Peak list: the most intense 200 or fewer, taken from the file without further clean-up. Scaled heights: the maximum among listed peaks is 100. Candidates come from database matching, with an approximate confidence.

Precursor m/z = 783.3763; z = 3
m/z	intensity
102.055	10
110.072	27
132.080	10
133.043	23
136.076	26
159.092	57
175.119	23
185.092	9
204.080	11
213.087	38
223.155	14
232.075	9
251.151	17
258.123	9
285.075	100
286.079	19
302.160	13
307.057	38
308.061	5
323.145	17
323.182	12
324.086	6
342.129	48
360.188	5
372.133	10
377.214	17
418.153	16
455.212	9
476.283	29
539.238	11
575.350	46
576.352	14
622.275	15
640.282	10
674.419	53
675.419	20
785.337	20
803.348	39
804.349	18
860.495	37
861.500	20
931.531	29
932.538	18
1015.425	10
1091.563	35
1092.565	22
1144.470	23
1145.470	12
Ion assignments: y1+ 175.119; y3+ 377.214; y4+ 476.283; y5+ 575.350; y6+ 674.419; y7+ 860.495; y8+ 931.531; y9+ 1091.563; b2+ 251.151; b4+ 539.238; b5+ 640.282; b6+ 803.348; b8+ 1015.425; b9+ 1144.470; y3-NH3+ 360.188; b5-H2O+ 622.275; b6-H2O+ 785.337; a2+ 223.155; int(PD-CO) 185.092; int(C(+57.02)A-CO) 204.080; int(PD) 213.087; int(C(+57.02)A) 232.075; int(AW) 258.123; int(PDE) 342.129; int(C(+57.02)AW) 418.153; int(PDEI) 455.212; imm(E) 102.055; imm(H) 110.072; imm(C(cam)) 133.043; imm(Y) 136.076; imm(W) 159.092; y5+ M+1 576.352; y6+ M+1 675.419; b6+ M+1 804.349; y7+ M+1 861.500; y8+ M+1 932.538; y9+ M+1 1092.565; b9+ M+1 1145.470
Hits: {"HIC(+57.02)QTYPDEIC(+57.02)AWVVVTTR": "99%"}
Elemental formula: C103H158N28O31S2; Calculated mass: 2347.1089 Da; Mass error: -0.8 ppm; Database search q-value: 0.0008; Order not fixed by the main ion series: H1-I2, C3-Q4, P7-D8

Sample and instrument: This sample is of Rattus norvegicus origin. Conditions of this sample: method: nanoLC-MS/MS, data-dependent acquisition, label-free. The proteins underwent trypsin digestion.